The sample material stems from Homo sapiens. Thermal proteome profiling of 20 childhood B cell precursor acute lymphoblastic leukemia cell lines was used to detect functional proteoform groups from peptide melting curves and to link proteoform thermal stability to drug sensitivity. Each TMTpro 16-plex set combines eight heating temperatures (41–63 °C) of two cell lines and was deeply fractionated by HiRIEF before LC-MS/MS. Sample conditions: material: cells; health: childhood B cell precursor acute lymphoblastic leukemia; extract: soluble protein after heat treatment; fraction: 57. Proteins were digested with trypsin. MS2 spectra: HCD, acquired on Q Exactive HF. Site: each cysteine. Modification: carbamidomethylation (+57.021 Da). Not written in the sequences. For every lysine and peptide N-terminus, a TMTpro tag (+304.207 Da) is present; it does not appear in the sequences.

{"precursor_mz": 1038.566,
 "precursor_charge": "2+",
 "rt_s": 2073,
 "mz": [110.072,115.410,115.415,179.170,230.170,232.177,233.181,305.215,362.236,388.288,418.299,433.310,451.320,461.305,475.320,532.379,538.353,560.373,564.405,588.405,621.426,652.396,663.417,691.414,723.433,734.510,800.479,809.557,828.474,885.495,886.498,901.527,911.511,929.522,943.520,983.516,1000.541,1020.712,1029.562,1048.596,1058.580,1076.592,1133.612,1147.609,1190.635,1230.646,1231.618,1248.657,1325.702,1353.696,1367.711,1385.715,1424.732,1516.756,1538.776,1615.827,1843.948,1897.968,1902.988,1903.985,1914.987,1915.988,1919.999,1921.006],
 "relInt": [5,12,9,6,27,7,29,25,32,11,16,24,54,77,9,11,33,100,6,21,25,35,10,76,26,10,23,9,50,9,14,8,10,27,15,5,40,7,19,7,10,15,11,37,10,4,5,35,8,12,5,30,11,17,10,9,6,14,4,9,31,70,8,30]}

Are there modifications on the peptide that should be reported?
No modifications to list.

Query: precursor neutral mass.
Mass (neutral) 2075.117 Da, computed as (m/z − 1.00728) × 2.

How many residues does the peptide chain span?
14 residues.

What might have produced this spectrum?
GVVMHTFGGYANSK, 99%

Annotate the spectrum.
ion	m/z
y1	451.32
y2	538.35
y3	652.40
y4	723.43
y5	886.50
y6	943.52
y7	1000.54
y8	1147.61
y9	1248.66
y10	1385.72
y11	1516.76
y12	1615.83
b1	362.24
b2	461.31
b3	560.37
b4	691.41
b5	828.47
b6	929.52
b7	1076.59
b8	1133.61
b9	1190.64
b10	1353.70
b11	1424.73
b12	1538.78
y7-NH3	983.52
y9-H2O	1230.65
y10-H2O	1367.71
b6-H2O	911.51
b7-H2O	1058.58
a2	433.31
a3	532.38
a4	663.42
a5	800.48
a6	901.53
a7	1048.60
a10	1325.70
parent-H2O++	1029.56
immonium H	110.07
intact tag	305.22

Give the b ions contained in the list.
b1, b2, b3, b4, b5, b6, b7, b8, b9, b10, b11 and b12.

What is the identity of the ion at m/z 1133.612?
The peak at m/z 1133.612 is b8: the first 8 residues (GVVMHTFG), charge 1+.